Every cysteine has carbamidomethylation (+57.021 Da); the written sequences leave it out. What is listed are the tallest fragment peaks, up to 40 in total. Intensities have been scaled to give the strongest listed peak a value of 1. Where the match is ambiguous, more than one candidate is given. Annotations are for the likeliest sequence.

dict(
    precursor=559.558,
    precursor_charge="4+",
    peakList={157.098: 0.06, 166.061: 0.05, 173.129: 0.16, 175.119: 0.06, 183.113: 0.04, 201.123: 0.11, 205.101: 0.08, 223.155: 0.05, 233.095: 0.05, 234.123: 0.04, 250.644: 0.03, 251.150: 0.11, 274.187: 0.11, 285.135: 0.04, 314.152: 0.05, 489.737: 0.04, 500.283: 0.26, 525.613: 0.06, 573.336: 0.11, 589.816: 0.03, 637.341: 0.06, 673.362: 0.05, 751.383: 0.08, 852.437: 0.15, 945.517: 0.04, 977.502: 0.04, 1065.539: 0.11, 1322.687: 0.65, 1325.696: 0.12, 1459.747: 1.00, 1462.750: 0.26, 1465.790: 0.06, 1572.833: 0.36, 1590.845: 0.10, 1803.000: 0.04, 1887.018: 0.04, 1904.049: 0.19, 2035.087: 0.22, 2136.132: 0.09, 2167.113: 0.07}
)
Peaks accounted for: a2 (173.129); y1 (175.119); b2-H2O (183.113); b2 (201.123); int. TM-CO (205.101); int. TM (233.095); y4^2 (250.644); y2 (274.187); int. HF (285.135); b3-H2O (314.152); y4 (500.283); y10^2 (589.816); y5 (637.341); y6 (751.383); y7 (852.437); y9 (1065.539); y11 (1325.696); y12 (1462.750); y13-H2O (1572.833); y13 (1590.845); y15 (1803.000); y16-NH3 (1887.018); y16 (1904.049); y17 (2035.087); y18 (2136.132)
Best hit: VTMTVLKHFINVTNHPEVR - 99%
Monoisotopic mass: 2234.1994 Da
Share of listed intensity explained: 54%
Bond coverage: 15 of 18
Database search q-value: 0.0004
Source protein: Vitellogenin (NEMVEDRAFT_v1g205229, A7S177)
Residues: 613-631
Taxon: Nematostella vectensis
Precursor neutral mass: 2234.203 Da
Residues whose order the peaks leave open: V5-L6, N11-V12, P16-E17

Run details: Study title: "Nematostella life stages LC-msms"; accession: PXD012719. Sampled organism(s): Nematostella vectensis. Proteolysis: trypsin. Instrument | Q Exactive. Fragment peaks have been charge-reduced to 1+ wherever their charge could be determined.